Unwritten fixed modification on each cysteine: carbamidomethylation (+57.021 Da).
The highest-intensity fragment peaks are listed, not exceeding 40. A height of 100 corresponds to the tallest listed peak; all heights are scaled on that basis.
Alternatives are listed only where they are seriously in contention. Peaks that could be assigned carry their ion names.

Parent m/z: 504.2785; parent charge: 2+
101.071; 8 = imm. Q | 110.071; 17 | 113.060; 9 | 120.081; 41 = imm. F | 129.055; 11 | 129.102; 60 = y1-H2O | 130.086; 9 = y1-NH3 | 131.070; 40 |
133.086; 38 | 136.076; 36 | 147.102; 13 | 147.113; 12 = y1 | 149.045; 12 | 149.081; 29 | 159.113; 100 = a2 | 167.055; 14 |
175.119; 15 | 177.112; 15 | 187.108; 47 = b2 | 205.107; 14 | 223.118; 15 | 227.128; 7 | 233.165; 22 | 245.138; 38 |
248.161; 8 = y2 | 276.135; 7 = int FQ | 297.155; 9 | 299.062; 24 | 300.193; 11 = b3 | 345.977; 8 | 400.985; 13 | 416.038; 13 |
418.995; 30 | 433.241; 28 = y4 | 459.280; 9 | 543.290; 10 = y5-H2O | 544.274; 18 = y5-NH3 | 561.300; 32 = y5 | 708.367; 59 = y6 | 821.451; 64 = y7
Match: SVLFQGQTK - 99%
Modifications: none; Chemical formula: C45H74N12O14; Matched intensity: 53%; Organism: Drosophila melanogaster; Neutral mass: 1006.542 Da; Order not fixed by the main ion series: S1-V2, G6-Q7

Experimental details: The biological material was derived from Drosophila melanogaster. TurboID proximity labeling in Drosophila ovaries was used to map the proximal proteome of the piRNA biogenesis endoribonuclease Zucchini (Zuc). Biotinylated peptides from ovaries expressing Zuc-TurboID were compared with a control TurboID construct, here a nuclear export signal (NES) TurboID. Experimental condition: material: ovary; genotype: transgenic Zucchini-TurboID; treatment: bait: Zucchini-TurboID; extract: streptavidin-enriched biotinylated peptides. Cleavage enzyme: trypsin. Mass spectrometer: Orbitrap Eclipse. Fragmentation method: HCD.